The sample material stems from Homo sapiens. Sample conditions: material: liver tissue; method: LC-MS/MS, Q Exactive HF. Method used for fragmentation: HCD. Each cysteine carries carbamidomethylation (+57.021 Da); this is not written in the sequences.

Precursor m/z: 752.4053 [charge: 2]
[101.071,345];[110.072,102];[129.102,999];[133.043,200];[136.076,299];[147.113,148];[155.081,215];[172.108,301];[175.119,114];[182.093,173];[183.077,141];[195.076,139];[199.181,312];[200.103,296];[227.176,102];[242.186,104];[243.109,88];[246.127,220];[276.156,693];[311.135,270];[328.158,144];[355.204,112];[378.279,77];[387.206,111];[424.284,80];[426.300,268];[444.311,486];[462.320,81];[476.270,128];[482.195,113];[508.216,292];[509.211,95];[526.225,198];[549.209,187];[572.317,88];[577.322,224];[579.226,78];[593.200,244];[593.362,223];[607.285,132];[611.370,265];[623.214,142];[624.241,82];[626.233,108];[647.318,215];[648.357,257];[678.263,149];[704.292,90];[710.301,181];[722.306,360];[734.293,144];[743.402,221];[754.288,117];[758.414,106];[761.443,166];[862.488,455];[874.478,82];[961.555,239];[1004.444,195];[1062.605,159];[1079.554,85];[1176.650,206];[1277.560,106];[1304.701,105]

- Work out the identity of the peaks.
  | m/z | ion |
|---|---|
| 276.156 | y2 |
| 476.270 | y4 |
| 577.322 | y5 |
| 648.357 | y6 |
| 761.443 | y7 |
| 862.488 | y8 |
| 961.555 | y9 |
| 1062.605 | y10 |
| 1176.650 | y11 |
| 1304.701 | y12 |
| 200.103 | b2 |
| 328.158 | b3 |
| 182.093 | b2-H2O |
| 183.077 | b2-NH3 |
| 311.135 | b3-NH3 |
| 526.225 | b5-NH3 |
| 101.071 | a1 |
| 172.108 | a2 |
| 743.402 | parent-H2O²⁺ |

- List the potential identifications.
  QAQNTVTLATSIKE - 0.99